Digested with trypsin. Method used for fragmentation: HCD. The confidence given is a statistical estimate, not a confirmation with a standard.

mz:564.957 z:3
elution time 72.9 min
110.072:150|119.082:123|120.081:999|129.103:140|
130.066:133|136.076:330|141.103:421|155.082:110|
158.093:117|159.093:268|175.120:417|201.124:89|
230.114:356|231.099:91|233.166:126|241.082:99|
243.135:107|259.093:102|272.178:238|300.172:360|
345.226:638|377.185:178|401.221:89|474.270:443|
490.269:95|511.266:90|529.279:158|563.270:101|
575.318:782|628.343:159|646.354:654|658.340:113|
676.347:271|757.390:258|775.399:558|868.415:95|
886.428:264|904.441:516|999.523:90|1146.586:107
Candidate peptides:
- IWTQFLEEATEGLR	99%
Cleavages seen: 11 of 13; Measured neutral mass: 1691.849 Da; Residues whose order the peaks leave open: I1-W2, G12-L13
Explained peaks: 120.081: F immonium; 575.318: y5; 646.354: y6; 345.226: y3; 775.399: y7; 904.441: y8; 474.270: y4; 175.120: y1; 300.172: b2; 230.114: int TQ; 676.347: b5; 159.093: W immonium; 886.428: y8-H2O; 757.390: y7-H2O; 272.178: a2; 377.185: int TQF; 628.343: y6-H2O; 529.279: b4; 158.093: y1-NH3; 658.340: b5-H2O; 243.135: int LE; 1146.586: y10-H2O; 259.093: int EE; 241.082: int EE-H2O; 490.269: int TQFL; 231.099: int TE; 511.266: b4-H2O; 999.523: y9-H2O; 401.221: b3